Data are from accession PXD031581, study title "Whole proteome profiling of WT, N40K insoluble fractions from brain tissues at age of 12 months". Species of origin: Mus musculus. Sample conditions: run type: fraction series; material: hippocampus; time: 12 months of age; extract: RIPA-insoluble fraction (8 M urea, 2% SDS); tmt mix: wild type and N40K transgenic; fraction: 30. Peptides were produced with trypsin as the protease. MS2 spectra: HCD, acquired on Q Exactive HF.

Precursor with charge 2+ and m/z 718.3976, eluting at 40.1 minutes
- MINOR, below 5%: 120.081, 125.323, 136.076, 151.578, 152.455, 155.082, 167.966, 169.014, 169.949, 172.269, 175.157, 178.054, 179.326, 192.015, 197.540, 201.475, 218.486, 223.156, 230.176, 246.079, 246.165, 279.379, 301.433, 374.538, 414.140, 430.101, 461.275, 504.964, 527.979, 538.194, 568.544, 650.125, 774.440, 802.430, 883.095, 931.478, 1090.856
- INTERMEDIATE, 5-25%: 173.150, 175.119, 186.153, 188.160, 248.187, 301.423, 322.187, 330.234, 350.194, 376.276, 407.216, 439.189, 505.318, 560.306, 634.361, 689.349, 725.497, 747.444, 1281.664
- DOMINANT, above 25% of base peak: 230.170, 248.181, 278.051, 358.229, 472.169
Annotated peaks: 230.170 is tag ion | 358.229 is b1 | 376.276 is y1 | 689.349 is b4 | 560.306 is b3 | 505.318 is y2 | 330.234 is a1 | 747.444 is y4 | 634.361 is y3 | 802.430 is b5 | 461.275 is a2 | 931.478 is b6 | 774.440 is a5
Top candidate: [TMT6plex]-QMAELEEK[TMT6plex], confident, 99%
PTMs: a TMT 6/10/11-plex tag on the N-terminus and a TMT 6/10/11-plex tag on K8 | Calculated mass: 1434.7794 Da | Mass error: +0.9 ppm | Backbone bonds with an ion: 6 of 7 | From protein: Protein unc-13 homolog C (Unc13c, Q8K0T7) | Residues: 979-986